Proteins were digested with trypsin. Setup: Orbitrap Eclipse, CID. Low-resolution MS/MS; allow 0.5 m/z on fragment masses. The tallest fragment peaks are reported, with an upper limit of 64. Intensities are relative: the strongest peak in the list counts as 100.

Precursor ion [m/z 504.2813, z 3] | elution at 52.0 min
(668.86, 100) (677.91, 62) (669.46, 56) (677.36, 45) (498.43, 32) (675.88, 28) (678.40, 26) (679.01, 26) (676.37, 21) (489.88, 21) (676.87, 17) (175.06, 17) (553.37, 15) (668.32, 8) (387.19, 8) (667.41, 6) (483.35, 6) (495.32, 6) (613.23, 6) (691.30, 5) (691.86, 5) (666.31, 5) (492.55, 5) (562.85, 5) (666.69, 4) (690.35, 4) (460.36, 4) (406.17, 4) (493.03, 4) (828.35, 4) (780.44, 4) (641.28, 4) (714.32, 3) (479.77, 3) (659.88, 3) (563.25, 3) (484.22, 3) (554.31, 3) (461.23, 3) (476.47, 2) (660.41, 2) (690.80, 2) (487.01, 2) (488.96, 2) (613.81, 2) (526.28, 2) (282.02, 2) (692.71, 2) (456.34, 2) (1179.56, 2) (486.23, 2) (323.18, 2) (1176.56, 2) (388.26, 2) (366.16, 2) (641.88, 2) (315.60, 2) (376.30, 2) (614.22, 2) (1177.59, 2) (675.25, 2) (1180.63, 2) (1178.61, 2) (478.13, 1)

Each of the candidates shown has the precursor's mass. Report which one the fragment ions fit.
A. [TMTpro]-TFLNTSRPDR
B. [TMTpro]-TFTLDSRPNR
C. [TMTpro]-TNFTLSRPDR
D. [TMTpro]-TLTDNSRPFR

Answer: A

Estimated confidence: 0.99
Peak annotations:
m/z 175.06: y(1)
m/z 387.19: y(3)
m/z 479.77: y(8)^2
m/z 406.17: b(1)
m/z 666.31: b(3)
m/z 780.44: b(4)
m/z 562.85: b(7)^2
m/z 668.86: b(9)^2
m/z 526.28: y(4)-NH3
m/z 714.32: y(6)-NH3
m/z 828.35: y(7)-NH3
m/z 553.37: b(2) or y(9)^2
m/z 498.43: precursor-H2O^3
m/z 388.26: y(3) isotope